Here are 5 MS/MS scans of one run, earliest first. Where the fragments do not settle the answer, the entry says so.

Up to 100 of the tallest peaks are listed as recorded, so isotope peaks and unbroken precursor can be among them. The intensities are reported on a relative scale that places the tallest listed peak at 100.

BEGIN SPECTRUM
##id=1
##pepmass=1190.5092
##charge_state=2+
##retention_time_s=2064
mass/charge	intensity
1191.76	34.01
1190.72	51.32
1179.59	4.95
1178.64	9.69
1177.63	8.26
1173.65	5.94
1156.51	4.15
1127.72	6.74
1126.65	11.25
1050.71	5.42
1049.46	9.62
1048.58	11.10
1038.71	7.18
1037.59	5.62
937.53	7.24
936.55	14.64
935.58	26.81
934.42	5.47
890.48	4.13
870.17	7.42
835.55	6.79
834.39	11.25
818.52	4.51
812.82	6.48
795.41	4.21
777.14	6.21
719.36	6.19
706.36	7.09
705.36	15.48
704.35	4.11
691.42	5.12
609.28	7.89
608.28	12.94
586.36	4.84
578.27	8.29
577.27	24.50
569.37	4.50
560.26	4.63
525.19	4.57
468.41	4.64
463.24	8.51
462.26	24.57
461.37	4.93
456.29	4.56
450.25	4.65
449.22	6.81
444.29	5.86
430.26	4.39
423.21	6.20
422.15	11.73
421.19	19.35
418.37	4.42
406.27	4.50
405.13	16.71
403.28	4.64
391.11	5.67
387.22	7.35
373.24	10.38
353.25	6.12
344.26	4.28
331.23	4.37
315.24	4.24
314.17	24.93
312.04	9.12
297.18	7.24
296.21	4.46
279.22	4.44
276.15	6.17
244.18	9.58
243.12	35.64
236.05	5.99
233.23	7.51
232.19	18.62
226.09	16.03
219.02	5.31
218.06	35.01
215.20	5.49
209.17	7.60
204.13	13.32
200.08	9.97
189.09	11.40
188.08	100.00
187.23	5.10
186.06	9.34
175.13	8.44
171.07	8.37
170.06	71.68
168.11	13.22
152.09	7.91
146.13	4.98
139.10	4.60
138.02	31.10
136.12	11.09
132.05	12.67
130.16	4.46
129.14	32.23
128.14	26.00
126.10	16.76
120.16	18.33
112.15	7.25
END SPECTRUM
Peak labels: -
Call: no confident match

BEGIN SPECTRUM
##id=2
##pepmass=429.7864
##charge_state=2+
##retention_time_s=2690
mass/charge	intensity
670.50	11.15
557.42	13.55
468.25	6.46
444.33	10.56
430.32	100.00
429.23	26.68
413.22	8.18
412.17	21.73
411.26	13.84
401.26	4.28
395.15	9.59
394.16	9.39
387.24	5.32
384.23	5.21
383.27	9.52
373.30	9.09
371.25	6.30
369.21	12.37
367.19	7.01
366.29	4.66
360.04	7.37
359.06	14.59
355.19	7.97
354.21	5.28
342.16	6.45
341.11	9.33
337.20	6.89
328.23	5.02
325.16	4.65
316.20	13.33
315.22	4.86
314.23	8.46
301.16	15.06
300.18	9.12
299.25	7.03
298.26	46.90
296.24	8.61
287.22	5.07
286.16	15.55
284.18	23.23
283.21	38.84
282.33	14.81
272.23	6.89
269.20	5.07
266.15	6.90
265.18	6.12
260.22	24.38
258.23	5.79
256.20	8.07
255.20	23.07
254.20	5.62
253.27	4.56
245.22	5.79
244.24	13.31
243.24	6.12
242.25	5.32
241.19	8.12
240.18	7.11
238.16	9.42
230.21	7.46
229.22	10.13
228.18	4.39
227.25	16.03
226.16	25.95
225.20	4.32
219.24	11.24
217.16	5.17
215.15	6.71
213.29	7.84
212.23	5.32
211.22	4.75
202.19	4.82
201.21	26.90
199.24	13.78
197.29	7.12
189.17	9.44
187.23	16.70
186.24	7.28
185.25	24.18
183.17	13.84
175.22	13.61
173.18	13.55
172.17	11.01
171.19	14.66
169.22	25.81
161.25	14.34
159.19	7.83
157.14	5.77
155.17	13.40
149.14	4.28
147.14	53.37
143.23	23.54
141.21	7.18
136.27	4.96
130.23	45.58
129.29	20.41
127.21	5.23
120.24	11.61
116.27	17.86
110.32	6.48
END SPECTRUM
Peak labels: 147.14 is y1 +K | 260.22 is y2 +L | 373.30 is y3 +L | 444.33 is y4 +A | 557.42 is y5 +L | 670.50 is y6 +L | 189.17 is b2 +ST | 468.25 is b5-H2O
Call: STLLALLK, probability 90%

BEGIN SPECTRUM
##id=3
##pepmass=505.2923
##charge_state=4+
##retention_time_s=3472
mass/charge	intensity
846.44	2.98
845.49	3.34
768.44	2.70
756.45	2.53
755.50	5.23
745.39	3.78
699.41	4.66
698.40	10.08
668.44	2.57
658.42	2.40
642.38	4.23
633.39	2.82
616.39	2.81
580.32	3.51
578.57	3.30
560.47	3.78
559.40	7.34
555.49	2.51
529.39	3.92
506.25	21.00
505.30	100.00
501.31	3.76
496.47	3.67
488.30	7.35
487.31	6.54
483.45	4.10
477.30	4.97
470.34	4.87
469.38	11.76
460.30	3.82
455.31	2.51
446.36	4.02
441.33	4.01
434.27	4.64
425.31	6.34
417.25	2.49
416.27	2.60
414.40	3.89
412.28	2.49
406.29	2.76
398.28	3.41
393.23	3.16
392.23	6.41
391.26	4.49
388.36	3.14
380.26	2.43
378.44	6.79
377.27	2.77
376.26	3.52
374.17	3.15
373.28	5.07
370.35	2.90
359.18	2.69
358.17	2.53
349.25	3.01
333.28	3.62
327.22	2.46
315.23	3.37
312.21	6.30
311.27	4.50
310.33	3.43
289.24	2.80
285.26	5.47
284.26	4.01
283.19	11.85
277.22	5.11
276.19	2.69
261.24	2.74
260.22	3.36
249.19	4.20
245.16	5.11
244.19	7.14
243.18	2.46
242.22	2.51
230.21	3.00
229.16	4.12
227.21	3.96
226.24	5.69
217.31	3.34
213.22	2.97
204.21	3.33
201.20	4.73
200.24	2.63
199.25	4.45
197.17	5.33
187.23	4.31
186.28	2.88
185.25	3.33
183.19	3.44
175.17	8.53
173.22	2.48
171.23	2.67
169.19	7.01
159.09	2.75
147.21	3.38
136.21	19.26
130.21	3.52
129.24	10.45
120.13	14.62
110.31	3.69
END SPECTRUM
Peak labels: -
Call: no peptide assigned

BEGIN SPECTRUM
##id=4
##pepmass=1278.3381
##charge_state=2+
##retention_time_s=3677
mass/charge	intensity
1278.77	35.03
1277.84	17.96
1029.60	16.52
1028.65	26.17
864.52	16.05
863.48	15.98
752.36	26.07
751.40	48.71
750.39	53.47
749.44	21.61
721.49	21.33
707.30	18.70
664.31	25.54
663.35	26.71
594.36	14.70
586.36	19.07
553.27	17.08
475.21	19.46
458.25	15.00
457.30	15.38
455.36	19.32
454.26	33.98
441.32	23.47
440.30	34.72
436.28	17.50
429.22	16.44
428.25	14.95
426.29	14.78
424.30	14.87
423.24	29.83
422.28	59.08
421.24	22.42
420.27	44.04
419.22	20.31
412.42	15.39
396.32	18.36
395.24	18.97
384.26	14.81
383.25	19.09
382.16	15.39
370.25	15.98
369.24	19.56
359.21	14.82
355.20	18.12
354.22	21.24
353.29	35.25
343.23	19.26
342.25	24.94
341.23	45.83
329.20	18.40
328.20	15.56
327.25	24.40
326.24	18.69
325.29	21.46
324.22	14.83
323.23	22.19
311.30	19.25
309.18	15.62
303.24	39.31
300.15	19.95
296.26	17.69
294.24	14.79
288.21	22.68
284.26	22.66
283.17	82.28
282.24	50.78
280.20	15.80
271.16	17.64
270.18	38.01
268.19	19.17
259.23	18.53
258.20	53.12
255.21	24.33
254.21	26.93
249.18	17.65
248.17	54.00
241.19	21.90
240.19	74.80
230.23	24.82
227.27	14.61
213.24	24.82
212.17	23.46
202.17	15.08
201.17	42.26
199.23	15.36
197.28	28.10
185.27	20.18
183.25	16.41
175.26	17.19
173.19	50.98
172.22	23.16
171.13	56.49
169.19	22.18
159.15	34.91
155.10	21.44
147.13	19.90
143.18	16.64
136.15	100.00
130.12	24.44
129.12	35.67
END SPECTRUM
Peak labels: -
Call: unassigned

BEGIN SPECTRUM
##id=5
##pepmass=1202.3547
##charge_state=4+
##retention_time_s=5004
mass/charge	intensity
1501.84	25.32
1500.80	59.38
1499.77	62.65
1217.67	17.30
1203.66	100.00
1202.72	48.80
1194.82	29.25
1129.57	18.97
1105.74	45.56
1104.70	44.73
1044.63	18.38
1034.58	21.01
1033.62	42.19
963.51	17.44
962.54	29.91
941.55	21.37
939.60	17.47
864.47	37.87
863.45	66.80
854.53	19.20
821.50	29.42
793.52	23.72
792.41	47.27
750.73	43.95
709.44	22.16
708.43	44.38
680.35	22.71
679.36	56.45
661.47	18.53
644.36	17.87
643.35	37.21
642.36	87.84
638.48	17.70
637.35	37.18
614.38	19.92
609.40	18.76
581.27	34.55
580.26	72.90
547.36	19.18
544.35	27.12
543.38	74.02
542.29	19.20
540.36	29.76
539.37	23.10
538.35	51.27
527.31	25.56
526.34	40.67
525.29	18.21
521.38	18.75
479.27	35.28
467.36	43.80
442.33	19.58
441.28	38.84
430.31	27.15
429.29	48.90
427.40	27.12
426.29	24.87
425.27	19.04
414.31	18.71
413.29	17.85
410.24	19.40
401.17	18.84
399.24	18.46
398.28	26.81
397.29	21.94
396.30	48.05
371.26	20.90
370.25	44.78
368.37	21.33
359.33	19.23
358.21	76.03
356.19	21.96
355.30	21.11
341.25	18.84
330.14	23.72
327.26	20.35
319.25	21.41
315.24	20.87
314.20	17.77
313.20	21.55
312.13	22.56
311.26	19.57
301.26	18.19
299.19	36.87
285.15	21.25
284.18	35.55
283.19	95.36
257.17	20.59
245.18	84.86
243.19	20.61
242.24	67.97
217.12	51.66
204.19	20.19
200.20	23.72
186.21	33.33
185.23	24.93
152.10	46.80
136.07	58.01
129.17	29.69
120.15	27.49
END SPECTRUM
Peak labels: -
Call: no peptide assigned

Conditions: The sample comes from Escherichia coli. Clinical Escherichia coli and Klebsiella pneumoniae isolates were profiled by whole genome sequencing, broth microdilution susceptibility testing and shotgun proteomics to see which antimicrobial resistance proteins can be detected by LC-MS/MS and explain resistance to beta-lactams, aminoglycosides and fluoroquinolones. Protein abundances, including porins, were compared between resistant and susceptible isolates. Recorded for this sample: material: cell pellet; medium: Mueller-Hinton II broth; time: overnight culture. Enzyme: trypsin. Instrument used: Orbitrap Fusion Lumos. Fragmentation used: HCD. Expect fragment mass errors of up to 0.5 m/z.